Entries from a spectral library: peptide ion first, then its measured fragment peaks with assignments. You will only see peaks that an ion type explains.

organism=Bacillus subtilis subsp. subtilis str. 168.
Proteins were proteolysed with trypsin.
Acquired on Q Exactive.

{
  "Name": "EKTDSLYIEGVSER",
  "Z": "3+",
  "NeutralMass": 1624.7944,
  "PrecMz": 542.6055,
  "peaks": [[102.055,0.12,"a(1)"],[136.076,1.00,"immonium Y"],[158.094,0.04,"y(1)-NH3"],[175.120,0.23,"y(1)"],[187.108,0.11,"int VS"],[215.139,0.12,"int IE-CO"],[237.123,0.62,"y(4)-NH3(2+)"],[240.134,0.11,"b(2)-H2O"],[243.135,0.07,"int IE"],[287.135,0.05,"y(2)-NH3"],[391.193,0.27,"y(3)"],[490.261,0.05,"y(4)"],[547.284,0.73,"y(5)"],[658.320,0.08,"y(6)-H2O"],[674.333,0.07,"b(6)"],[676.327,0.67,"y(6)"],[789.410,0.14,"y(7)"],[837.397,0.12,"b(7)"]]
}
Certainty: 0.99